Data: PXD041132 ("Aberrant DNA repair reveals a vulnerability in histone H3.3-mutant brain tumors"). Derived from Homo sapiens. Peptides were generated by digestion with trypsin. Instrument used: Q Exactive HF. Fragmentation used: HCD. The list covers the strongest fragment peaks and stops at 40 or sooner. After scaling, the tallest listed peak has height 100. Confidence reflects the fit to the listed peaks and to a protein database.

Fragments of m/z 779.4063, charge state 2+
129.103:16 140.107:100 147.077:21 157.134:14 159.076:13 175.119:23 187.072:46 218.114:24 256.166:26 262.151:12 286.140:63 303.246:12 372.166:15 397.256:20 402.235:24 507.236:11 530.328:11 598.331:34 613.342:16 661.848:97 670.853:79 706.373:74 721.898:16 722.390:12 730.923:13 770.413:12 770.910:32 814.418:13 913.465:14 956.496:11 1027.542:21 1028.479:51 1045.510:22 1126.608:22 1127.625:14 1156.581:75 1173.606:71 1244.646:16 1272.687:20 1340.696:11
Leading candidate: DAVVGRPSMDKK(prop)AQ [probable]
Calculated monoisotopic mass: 1556.7981 Da | Mass error: -0.0 ppm | Explained intensity: 63% | Backbone bonds with an ion: 10 of 13 | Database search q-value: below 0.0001 | Protein: Atlastin-3 (ATL3, Q6DD88) | Location: 528-541 | Organism: Homo sapiens | Neutral mass: 1556.798 Da | Order not shown by the fragments: G5-R6, P7-M9
Peak assignments: 147.077 -> y1, 159.076 -> a2, 187.072 -> b2, 218.114 -> y2, 256.166 -> internal K(prop)A, 286.140 -> b3, 402.235 -> y3, 530.328 -> y4, 598.331 -> b6, 661.848 -> b12-H2O^2+, 670.853 -> b12^2+, 706.373 -> b13^2+, 721.898 -> y13^2+, 913.465 -> b9, 1028.479 -> b10, 1156.581 -> b11, 1173.606 -> y10, 1340.696 -> b12